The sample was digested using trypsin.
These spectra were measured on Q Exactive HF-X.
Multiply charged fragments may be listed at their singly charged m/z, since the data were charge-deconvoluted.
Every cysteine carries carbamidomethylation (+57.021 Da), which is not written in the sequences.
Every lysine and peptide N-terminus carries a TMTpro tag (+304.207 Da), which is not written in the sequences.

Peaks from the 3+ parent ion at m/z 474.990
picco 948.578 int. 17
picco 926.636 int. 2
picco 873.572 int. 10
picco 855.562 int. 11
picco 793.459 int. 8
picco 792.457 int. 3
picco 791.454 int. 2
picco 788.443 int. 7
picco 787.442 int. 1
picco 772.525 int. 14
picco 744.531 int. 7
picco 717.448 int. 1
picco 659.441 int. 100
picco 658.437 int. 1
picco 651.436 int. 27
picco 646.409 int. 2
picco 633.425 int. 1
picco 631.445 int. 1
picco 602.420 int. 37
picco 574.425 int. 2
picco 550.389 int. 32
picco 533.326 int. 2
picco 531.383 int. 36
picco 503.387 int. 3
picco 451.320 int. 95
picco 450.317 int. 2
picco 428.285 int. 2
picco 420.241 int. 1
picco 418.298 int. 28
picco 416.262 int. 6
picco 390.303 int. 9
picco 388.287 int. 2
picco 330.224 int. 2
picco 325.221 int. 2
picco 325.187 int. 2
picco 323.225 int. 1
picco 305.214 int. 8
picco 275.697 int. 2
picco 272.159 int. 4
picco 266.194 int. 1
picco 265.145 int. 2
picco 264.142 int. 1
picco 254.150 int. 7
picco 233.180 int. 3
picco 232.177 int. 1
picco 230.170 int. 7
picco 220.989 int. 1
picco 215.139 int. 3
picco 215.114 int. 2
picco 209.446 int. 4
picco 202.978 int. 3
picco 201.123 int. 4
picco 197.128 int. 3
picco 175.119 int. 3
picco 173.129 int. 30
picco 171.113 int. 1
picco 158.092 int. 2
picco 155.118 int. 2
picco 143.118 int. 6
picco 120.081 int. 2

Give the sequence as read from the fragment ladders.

Precursor m/z 474.990 at 3+ works out to 1421.948 Da neutral mass.

y series read C-terminus first; origin at water plus a proton (19.018):
y1 451.320: +432.302 = K(+304.21)
y2 550.389: +99.069 = V
y3 651.436: +101.047 = T
From the final y ion to the whole peptide (MH+): 771.52 = a stretch of undetermined residues

For the b series, read from the N-terminus and start from a proton (1.007):
b1 418.298: +417.291 = L/I with the terminal +304.21
b2 531.383: +113.085 = L/I
b3 602.420: +71.037 = A
b4 659.441: +57.021 = G
b5 772.525: +113.084 = L/I
b6 873.572: +101.047 = T
Subtracting water and the last b ion from MH+: 531.37 = a gap (could be K(+304.21) + V, in either order)

The match is LLAGITVK (calculated mass 1421.947 Da). Telling L from I takes more than these masses.

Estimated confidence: confident
Ion assignments:
- internal-GI-CO, 143.12
- internal-GI, 171.11
- internal-TV-CO, 173.13
- internal-IT-H2O, 197.13
- internal-TV, 201.12
- internal-IT, 215.14
- internal-GIT-H2O, 254.15
- internal-GIT, 272.16
- y2 2+, 275.70
- intact tag, 305.21
- a1, 390.30
- b1, 418.30
- y1, 451.32
- a2, 503.39
- b2, 531.38
- y2, 550.39
- a3, 574.43
- b3, 602.42
- a4, 631.45
- y3-H2O, 633.43
- y3, 651.44
- b4, 659.44
- a5, 744.53
- b5, 772.53
- b6-H2O, 855.56
- b6, 873.57